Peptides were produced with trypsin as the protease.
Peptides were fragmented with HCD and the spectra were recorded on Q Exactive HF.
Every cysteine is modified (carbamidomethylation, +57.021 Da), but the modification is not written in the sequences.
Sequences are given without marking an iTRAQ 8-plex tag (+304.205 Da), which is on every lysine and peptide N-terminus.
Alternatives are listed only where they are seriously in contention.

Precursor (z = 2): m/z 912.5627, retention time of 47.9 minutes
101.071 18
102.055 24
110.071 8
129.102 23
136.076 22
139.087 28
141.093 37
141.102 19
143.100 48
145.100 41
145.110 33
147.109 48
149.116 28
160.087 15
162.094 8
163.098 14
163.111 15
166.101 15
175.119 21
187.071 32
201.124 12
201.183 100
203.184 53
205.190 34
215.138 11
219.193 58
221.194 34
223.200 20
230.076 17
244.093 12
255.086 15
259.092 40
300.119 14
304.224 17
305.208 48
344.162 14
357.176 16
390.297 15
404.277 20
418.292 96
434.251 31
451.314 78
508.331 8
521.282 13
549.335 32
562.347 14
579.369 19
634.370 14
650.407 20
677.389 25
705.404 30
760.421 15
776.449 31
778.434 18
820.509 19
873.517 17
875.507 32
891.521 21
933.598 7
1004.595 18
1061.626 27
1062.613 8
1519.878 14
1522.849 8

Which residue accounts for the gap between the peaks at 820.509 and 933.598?
The gap comes to 113.089. The residue that fits is leucine or isoleucine (L/I), residue mass 113.084.

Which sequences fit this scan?
1) LMQTLLGIAQK: 0.99

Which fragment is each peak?
101.071 -> immonium Q | 305.208 -> whole tag | 390.297 -> a1 | 418.292 -> b1 | 451.314 -> y1 | 549.335 -> b2 | 562.347 -> y2-NH3 | 579.369 -> y2 | 650.407 -> y3 | 677.389 -> b3 | 760.421 -> b4-H2O | 778.434 -> b4 | 820.509 -> y5 | 873.517 -> b5-H2O | 891.521 -> b5 | 933.598 -> y6 | 1004.595 -> b6 | 1061.626 -> b7

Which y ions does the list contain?
y1, y2, y3, y5 and y6.